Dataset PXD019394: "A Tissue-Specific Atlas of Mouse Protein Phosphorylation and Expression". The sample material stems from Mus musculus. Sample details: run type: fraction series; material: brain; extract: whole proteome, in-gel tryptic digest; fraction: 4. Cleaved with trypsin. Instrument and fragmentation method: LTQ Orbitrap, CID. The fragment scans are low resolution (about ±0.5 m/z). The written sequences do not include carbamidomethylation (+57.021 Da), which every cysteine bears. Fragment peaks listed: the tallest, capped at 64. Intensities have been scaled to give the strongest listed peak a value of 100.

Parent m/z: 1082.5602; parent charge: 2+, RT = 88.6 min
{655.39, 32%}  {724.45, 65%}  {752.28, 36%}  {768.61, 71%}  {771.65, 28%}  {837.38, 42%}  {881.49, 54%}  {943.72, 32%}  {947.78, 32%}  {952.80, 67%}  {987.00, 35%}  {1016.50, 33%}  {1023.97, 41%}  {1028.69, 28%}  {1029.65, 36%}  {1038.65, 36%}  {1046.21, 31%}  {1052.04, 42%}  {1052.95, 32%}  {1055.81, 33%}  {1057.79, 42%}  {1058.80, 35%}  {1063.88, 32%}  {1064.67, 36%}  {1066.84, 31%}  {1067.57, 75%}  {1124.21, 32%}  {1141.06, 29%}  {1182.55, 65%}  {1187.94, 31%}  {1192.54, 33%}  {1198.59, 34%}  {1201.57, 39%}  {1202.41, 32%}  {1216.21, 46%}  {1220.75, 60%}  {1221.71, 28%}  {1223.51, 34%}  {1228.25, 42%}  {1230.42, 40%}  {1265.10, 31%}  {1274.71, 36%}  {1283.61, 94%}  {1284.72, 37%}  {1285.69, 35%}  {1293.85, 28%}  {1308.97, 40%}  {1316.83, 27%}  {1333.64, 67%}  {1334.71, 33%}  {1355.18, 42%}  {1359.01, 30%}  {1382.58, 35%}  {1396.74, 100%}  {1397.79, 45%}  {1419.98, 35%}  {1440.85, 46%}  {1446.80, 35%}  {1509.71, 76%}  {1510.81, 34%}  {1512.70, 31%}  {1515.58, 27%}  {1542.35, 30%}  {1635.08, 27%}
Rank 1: MEPIAIIITDTEISEFDVK
Probability correct: 99%
Modifications: none
Calculated mass: 2163.1021 Da
Explained intensity: 36%
Bonds covered: 9 of 18
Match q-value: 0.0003
Taxon: Mus musculus
Observed mass: 2163.106 Da
Residues whose order the peaks leave open: M1-E2, P3-I6, S14-K19
Ion assignments:
m/z 724.45: y(6)
m/z 837.38: y(7)
m/z 1067.57: y(9)
m/z 1182.55: y(10)
m/z 1283.61: y(11)
m/z 1396.74: y(12)
m/z 1509.71: y(13)
m/z 952.80: y(17)(2+)
m/z 655.39: b(6)
m/z 768.61: b(7)
m/z 881.49: b(8)
m/z 1198.59: b(11)
m/z 1440.85: b(13)
m/z 1284.72: y(11) iso1
m/z 1397.79: y(12) iso1
m/z 1510.81: y(13) iso1